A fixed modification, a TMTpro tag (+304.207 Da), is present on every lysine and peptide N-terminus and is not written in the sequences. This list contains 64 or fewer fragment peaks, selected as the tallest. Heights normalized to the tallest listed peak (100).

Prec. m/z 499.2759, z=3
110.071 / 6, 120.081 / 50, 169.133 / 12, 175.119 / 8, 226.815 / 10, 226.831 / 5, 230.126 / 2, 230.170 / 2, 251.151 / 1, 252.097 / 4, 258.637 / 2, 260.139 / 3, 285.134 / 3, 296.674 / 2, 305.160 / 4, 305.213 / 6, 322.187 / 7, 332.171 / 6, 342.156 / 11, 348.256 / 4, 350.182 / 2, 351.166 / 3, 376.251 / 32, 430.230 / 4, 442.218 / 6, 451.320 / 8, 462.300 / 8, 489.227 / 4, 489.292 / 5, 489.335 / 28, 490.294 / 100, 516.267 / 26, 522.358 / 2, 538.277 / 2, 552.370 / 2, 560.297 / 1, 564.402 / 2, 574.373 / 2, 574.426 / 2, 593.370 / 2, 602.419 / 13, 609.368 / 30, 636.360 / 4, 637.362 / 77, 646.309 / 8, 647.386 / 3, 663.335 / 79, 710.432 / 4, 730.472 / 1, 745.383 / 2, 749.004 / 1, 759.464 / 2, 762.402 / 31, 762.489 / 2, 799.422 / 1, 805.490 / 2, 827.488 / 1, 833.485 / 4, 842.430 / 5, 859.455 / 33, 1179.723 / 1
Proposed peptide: ANFPVFGHFR
Estimated probability: 99%
Alternatives: nothing close
PTMs: only the fixed ones
Error: +0.1 ppm
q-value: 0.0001
Organism: Bdellovibrio bacteriovorus
Measured neutral mass: 1494.806 Da
Residues whose order the peaks leave open: none
Assigned peaks: y1 175.119, y2 322.187, y3++ 230.126, y4 516.267, y4++ 258.637, y5 663.335, y5++ 332.171, y6 762.402, y7 859.455, y7++ 430.230, b1 376.251, b2 490.294, b3 637.362, b5 833.485, y2-NH3 305.160, y3-NH3 442.218, y5-NH3 646.309, y6-NH3 745.383, y7-NH3 842.430, a1 348.256, a2 462.300, a3 609.368, a5 805.490, int HF 285.134, int FGH 342.156, int FGHF 489.227, int PVFGH 538.277, H immonium 110.071, F immonium 120.081, cleaved tag 305.213

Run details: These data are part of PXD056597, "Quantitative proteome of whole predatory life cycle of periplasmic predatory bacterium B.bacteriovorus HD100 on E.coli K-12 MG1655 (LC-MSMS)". Taxonomy: Bdellovibrio bacteriovorus HD100. Proteins were cut into peptides with trypsin. Instrument of acquisition: Orbitrap Fusion Lumos.